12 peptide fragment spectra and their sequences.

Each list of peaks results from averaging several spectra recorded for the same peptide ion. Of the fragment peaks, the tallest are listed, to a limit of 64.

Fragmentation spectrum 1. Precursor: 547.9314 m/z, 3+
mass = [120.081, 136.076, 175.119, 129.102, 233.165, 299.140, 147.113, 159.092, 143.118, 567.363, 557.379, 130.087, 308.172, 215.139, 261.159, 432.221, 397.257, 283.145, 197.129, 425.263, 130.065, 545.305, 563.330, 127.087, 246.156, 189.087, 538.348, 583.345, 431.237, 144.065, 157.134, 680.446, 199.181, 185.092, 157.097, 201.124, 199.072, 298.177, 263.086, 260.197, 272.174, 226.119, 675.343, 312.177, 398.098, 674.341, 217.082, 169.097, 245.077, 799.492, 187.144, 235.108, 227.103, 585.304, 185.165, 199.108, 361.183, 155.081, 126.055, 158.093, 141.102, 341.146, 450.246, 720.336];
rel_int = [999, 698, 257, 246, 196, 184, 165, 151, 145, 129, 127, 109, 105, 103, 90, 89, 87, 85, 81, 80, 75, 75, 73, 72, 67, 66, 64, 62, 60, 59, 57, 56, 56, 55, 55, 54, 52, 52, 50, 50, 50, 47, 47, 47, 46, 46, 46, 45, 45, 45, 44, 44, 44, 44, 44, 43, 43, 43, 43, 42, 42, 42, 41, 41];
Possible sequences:
1. YYFDDEEIGLHLK | probable, 90%
Peak annotations: 147.11 y1+ +K, 260.20 y2+ +L, 397.26 y3+ +H, 567.36 y5+ +GL, 680.45 y6+ +I, 129.10 y1-H2O+, 130.09 y1-NH3+, 299.14 a2+, 308.17 GLH internal, 120.08 immonium F, 136.08 immonium Y

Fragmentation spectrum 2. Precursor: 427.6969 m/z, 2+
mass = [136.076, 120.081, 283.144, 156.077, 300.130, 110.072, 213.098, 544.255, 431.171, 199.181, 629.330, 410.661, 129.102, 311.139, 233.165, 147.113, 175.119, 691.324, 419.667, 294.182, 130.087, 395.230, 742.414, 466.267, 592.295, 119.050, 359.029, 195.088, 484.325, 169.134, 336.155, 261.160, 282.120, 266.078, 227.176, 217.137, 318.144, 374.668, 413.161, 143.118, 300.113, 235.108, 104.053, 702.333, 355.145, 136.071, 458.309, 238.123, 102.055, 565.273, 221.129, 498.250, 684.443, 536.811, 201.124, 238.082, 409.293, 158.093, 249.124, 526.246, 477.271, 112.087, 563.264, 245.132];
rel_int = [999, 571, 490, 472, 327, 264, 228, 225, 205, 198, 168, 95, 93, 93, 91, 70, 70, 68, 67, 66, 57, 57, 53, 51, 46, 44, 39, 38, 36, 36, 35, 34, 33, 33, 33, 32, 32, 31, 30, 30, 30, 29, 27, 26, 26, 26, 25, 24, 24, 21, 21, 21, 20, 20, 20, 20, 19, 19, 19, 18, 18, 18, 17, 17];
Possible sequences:
1. YFLMSGH | confident, 99%
Peak annotations: 156.08 y1+ +H, 213.10 y2+ +G, 300.13 y3+ +S, 431.17 y4+ +M, 544.26 y5+ +L, 691.32 y6+ +F, 311.14 b2+ +YF, 195.09 y2-H2O+, 282.12 y3-H2O+, 413.16 y4-H2O+, 526.25 y5-H2O+, 283.14 a2+, 217.14 LM-CO internal, 233.17 FL-CO internal, 245.13 LM internal, 261.16 FL internal, 104.05 immonium M, 110.07 immonium H, 120.08 immonium F, 136.08 immonium Y

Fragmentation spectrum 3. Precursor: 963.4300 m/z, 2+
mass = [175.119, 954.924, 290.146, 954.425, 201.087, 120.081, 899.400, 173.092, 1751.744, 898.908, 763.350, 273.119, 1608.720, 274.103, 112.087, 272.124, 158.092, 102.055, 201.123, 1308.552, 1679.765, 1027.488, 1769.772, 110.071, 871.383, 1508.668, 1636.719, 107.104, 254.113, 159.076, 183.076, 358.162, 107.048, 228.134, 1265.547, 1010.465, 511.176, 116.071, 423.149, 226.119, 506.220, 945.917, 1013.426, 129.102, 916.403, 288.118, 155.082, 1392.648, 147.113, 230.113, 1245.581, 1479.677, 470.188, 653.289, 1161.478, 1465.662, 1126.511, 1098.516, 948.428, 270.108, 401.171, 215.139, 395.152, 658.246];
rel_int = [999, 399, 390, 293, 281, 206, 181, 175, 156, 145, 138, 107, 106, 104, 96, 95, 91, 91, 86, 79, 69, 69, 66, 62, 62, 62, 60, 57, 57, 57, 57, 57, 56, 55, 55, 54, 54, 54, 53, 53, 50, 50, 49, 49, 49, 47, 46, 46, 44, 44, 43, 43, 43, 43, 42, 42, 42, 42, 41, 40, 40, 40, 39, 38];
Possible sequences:
1. EAAESLFENLFFSEDR and a sodium ion in place of a proton (+21.982 Da), position not fixed by the fragments | confident, 99%
Peak annotations: 175.12 y1+ +R, 290.15 y2+ +D, 506.22 y4+ +SE, 653.29 y5+ +F, 1027.49 y8+ +NLF, 898.91 y15++, 201.09 b2+ +EA, 272.12 b3+ +A, 423.15 b4+ +E[Cation:Na], 1013.43 b9+, 1126.51 b10+ +L, 1636.72 b14+, 1751.74 b15+ +D, 158.09 y1-NH3+, 273.12 y2-NH3+, 1010.47 y8-NH3+, 183.08 b2-H2O+, 254.11 b3-H2O+, 102.06 a1+, 173.09 a2+, 395.15 a4+, 1098.52 a10+, 1608.72 a14+, 954.43 precursor-H2O++, 954.92 precursor-NH3++, 201.12 SL internal, 228.13 NL internal, 112.09 immonium R-NH3, 120.08 immonium F, 899.40 y15++ iso1

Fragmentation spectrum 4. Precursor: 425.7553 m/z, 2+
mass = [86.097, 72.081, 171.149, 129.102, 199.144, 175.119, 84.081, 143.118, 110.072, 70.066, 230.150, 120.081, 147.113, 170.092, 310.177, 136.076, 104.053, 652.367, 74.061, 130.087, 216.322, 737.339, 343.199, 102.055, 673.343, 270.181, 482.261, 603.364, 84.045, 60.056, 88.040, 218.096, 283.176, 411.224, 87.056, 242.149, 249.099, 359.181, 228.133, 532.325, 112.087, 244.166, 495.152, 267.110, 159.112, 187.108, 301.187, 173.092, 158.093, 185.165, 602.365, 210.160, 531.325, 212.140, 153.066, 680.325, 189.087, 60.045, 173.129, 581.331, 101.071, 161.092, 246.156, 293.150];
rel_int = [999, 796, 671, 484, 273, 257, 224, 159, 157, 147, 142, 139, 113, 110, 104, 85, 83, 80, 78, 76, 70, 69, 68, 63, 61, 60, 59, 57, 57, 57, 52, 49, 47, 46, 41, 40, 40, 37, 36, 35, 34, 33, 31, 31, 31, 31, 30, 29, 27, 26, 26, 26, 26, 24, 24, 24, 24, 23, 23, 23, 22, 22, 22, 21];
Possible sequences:
1. VVAVATKY | confident, 99%
Peak annotations: 310.18 y2+ +KY, 411.22 y3+ +T, 482.26 y4+ +A, 581.33 y5+ +V, 652.37 y6+ +A, 199.14 b2+ +VV, 270.18 b3+ +A, 293.15 y2-NH3+, 171.15 a2+, 242.15 AVA internal, 283.18 ATK-H2O internal, 301.19 ATK internal, 343.20 AVAT internal, 72.08 immonium V, 74.06 immonium T, 84.08 immonium K-NH3, 136.08 immonium Y

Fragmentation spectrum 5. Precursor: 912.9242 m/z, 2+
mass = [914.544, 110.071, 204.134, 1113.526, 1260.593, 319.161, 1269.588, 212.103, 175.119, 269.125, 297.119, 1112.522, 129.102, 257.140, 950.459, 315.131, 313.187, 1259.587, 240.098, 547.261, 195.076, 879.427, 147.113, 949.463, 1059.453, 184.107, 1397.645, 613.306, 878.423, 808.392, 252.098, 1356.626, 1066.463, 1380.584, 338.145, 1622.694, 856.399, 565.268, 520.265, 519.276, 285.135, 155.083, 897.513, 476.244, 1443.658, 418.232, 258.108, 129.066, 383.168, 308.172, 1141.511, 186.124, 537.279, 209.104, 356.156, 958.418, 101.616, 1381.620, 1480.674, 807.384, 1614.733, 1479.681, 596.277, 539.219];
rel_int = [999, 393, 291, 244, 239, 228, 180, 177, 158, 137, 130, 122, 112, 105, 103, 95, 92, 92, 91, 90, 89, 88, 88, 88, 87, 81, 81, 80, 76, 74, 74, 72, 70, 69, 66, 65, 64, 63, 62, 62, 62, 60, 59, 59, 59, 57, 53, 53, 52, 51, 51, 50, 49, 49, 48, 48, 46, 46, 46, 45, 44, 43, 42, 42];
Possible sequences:
1. EQGLHF[Deamidated]YAAGHHATER | confident, 99%
Peak annotations: 175.12 y1+ +R, 476.24 y4+ +ATE, 613.31 y5+ +H, 807.38 y7+ +GH, 878.42 y8+ +A, 949.46 y9+ +A, 1112.52 y10+ +Y, 1260.59 y11+ +F[Deamidated], 1397.65 y12+ +H, 258.11 b2+ +EQ, 315.13 b3+ +G, 565.27 b5+ +LH, 596.28 y5-NH3+, 240.10 b2-H2O+, 297.12 b3-H2O+, 547.26 b5-H2O+, 537.28 a5+, 308.17 GLH internal, 110.07 immonium H, 950.46 y9+ iso1

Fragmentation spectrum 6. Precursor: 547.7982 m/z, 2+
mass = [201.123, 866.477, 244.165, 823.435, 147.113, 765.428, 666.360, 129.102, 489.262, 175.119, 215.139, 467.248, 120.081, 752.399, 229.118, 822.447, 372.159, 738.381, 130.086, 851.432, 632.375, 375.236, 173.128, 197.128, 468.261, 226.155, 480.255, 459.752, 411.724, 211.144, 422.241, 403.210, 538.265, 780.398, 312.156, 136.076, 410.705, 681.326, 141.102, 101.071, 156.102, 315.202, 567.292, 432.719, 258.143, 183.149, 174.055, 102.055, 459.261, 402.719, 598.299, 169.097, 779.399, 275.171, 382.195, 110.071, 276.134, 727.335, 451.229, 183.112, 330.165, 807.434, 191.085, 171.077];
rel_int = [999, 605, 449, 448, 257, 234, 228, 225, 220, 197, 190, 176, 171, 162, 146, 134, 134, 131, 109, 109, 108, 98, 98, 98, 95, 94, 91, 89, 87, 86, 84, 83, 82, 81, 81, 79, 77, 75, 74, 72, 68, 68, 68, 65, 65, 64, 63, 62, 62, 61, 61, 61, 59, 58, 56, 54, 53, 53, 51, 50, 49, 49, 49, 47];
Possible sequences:
1. DITVVMVAPK with a sodium ion in place of a proton (+21.982 Da); the site is not settled | probable, 90%
Peak annotations: 147.11 y1+ +K, 244.17 y2+ +P, 315.20 y3+ +A, 681.33 b6+, 780.40 b7+ +V, 851.43 b8+ +A, 129.10 y1-H2O+, 130.09 y1-NH3+, 226.16 y2-H2O+, 752.40 a7+, 823.44 a8+

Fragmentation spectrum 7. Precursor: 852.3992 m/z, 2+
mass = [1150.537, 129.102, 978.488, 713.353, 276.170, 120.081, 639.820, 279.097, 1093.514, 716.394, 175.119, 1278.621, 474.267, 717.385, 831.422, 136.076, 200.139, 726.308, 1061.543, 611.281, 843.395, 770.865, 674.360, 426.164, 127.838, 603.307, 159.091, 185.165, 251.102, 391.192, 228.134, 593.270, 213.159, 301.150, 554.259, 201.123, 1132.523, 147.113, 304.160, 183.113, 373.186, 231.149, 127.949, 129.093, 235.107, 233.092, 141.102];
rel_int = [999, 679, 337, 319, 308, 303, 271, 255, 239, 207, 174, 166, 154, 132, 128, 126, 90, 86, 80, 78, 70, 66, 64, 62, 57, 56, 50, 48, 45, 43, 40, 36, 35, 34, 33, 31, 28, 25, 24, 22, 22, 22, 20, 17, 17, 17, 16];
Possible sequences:
1. YDFKGN[Deamidated]FDLEGLER | confident, 99%
Peak annotations: 175.12 y1+ +R, 304.16 y2+ +E, 474.27 y4+ +GL, 603.31 y5+ +E, 716.39 y6+ +L, 831.42 y7+ +D, 978.49 y8+ +F, 1093.51 y9+ +N[Deamidated], 1150.54 y10+ +G, 1278.62 y11+ +K, 639.82 y11++, 713.35 y12++ +F, 770.87 y13++ +D, 279.10 b2+ +YD, 426.16 b3+ +F, 554.26 b4+ +K, 611.28 b5+ +G, 726.31 b6+ +N[Deamidated], 1132.52 y10-H2O+, 593.27 b5-H2O+, 251.10 a2+, 843.40 precursor-H2O++, 276.17 FK internal, 301.15 KGN[Deamidated] internal, 391.19 DFK internal, 120.08 immonium F, 136.08 immonium Y

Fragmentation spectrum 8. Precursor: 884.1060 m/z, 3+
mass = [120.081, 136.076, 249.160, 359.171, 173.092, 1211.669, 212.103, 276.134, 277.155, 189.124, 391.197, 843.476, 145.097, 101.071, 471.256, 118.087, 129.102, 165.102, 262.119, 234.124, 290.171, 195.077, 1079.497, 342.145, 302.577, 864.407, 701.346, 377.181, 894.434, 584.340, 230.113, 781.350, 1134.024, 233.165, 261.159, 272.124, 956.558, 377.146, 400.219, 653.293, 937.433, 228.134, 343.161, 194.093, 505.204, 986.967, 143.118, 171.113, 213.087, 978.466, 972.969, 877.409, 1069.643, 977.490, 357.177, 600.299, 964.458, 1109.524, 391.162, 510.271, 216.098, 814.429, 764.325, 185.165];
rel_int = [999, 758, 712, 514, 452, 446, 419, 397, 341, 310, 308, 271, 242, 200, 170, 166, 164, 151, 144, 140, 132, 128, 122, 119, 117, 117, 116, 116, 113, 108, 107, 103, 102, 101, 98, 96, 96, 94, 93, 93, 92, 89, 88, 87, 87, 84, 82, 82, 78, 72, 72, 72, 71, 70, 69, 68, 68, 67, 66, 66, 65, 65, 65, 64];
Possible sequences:
1. YLNFDQLSQYTEKADGVIFQTAV | confident, 99%
Peak annotations: 118.09 y1+ +V, 189.12 y2+ +A, 290.17 y3+ +T, 277.16 b2+ +YL, 391.20 b3+ +N, 653.29 b5+ +FD, 781.35 b6+ +Q, 894.43 b7+ +L, 1109.52 b9+ +SQ, 937.43 b16++, 986.97 b17++ +V, 171.11 y2-H2O+, 400.22 y4-H2O+, 764.33 b6-NH3+, 877.41 b7-NH3+, 249.16 a2+, 145.10 TA-CO internal, 173.09 TA internal, 212.10 QT-H2O internal, 216.10 SQ internal, 228.13 LN internal, 230.11 QT internal, 233.17 IF-CO internal, 234.12 NF-CO internal, 261.16 IF internal, 262.12 NF internal, 272.12 DGV internal, 276.13 FQ internal, 343.16 ADGV internal, 357.18 DQL internal, 359.17 FQT-H2O internal, 377.15 NFD internal, 377.18 FQT internal, 391.16 FDQ internal, 505.20 NFDQ internal, 101.07 immonium Q, 120.08 immonium F, 136.08 immonium Y

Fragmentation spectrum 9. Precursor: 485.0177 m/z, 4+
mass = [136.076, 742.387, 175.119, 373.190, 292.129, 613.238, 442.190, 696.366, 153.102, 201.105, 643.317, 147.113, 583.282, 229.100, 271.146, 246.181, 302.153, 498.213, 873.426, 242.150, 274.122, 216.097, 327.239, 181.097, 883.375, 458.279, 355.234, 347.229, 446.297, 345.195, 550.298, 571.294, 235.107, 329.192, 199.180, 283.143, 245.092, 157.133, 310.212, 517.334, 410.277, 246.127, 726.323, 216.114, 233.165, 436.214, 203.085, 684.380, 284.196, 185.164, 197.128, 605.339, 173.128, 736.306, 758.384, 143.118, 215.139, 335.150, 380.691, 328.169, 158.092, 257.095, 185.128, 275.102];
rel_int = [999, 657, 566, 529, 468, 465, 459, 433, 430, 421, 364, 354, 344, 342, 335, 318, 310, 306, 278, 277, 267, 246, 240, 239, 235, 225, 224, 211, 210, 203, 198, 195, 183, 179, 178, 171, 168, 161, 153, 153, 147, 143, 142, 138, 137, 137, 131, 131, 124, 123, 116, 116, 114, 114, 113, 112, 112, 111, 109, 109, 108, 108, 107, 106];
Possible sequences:
1. YQISVKPQGYQQAVTVK | probable, 90%
Peak annotations: 147.11 y1+ +K, 246.18 y2+ +V, 347.23 y3+ +T, 446.30 y4+ +V, 517.33 y5+ +A, 292.13 b2+ +YQ, 215.14 y4-NH3++, 275.10 b2-NH3+, 283.14 PQG internal, 136.08 immonium Y

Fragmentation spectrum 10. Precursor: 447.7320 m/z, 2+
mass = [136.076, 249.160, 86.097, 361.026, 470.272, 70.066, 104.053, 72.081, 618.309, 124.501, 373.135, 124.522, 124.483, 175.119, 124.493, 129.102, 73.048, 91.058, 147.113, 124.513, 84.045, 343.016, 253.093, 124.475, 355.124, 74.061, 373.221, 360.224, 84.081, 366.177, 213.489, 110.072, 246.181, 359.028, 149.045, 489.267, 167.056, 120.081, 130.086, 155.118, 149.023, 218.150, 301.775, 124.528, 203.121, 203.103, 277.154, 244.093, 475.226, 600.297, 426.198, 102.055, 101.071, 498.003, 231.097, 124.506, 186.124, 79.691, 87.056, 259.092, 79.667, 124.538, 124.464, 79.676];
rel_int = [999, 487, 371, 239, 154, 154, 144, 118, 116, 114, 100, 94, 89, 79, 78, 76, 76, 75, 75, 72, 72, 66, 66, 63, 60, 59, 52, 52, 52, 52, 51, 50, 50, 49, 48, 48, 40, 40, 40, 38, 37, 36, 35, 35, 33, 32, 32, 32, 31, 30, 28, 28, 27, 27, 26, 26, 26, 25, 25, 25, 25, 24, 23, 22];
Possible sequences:
1. YIEENVK | confident, 99%
Peak annotations: 147.11 y1+ +K, 246.18 y2+ +V, 360.22 y3+ +N, 489.27 y4+ +E, 618.31 y5+ +E, 277.15 b2+ +YI, 129.10 y1-H2O+, 130.09 y1-NH3+, 600.30 y5-H2O+, 249.16 a2+, 231.10 EE-CO internal, 244.09 EN internal, 259.09 EE internal, 355.12 EEN-H2O internal, 373.14 EEN internal, 72.08 immonium V, 84.05 immonium E-H2O, 84.08 immonium K-NH3, 86.10 immonium L/I, 87.06 immonium N, 102.06 immonium E, 136.08 immonium Y

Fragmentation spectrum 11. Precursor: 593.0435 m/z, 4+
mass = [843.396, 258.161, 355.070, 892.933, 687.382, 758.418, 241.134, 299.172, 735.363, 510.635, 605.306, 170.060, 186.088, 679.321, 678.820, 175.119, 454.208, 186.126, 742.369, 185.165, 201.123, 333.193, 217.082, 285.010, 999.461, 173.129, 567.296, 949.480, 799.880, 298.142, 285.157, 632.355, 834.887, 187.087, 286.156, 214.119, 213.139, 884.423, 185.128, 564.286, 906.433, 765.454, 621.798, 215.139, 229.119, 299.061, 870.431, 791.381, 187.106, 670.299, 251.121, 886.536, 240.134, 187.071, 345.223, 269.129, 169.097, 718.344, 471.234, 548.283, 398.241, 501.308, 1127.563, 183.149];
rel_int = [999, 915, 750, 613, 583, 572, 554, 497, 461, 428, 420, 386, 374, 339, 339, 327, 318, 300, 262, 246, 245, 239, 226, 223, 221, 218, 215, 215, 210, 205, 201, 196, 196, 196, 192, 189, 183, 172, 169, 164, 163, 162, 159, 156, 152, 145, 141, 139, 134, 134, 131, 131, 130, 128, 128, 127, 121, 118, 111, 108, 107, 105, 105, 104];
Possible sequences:
1. WVN[Deamidated]ALVSELNDKEQHGSQWK | confident, 99%
Peak annotations: 333.19 y2+ +WK, 548.28 y4+ +SQ, 605.31 y5+ +G, 742.37 y6+ +H, 870.43 y7+ +Q, 999.46 y8+ +E, 564.29 y9++ +K, 621.80 y10++ +D, 678.82 y11++ +N, 735.36 y12++ +L, 799.88 y13++ +E, 843.40 y14++ +S, 892.93 y15++ +V, 949.48 y16++ +L, 286.16 b2+ +WV, 1127.56 b10+, 670.30 y11-NH3++, 834.89 y14-NH3++, 884.42 y15-NH3++, 454.21 b4-H2O+, 567.30 b5-H2O+, 258.16 a2+, 169.10 VS-H2O internal, 185.13 AL internal, 187.07 N[Deamidated]A internal, 187.11 VS internal, 217.08 SE internal, 679.32 y11++ iso1

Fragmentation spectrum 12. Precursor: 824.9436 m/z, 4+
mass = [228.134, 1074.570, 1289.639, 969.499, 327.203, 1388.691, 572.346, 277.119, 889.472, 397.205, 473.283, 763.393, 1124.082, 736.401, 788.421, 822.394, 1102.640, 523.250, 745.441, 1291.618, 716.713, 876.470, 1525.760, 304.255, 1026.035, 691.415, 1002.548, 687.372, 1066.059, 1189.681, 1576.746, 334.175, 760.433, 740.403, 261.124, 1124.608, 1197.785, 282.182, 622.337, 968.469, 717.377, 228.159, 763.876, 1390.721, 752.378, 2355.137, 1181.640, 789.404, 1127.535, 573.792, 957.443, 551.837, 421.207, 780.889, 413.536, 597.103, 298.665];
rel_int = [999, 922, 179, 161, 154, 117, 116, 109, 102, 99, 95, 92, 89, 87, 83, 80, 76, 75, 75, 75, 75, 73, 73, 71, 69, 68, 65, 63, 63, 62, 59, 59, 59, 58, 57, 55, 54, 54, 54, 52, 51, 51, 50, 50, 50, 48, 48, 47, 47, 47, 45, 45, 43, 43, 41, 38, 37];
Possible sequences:
1. YFLAAEKLNVPIGEILHVGDDLTTDVGGAIR | probable, 90%
Peak annotations: 473.28 y5+, 572.35 y6+ +V, 687.37 y7+ +D, 788.42 y8+ +T, 889.47 y9+ +T, 1002.55 y10+ +L, 1289.64 y13+ +GDD, 1388.69 y14+ +V, 1525.76 y15+ +H, 763.39 y15++, 876.47 y17++ +IL, 969.50 y19++ +GE, 1026.04 y20++ +I, 1074.57 y21++ +P, 716.71 y21+++, 1124.08 y22++ +V, 1066.06 y21-NH3++, 228.13 LN internal, 327.20 LNV internal, 397.21 PIGE internal

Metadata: Species of origin: Escherichia coli. The method of fragmentation was HCD.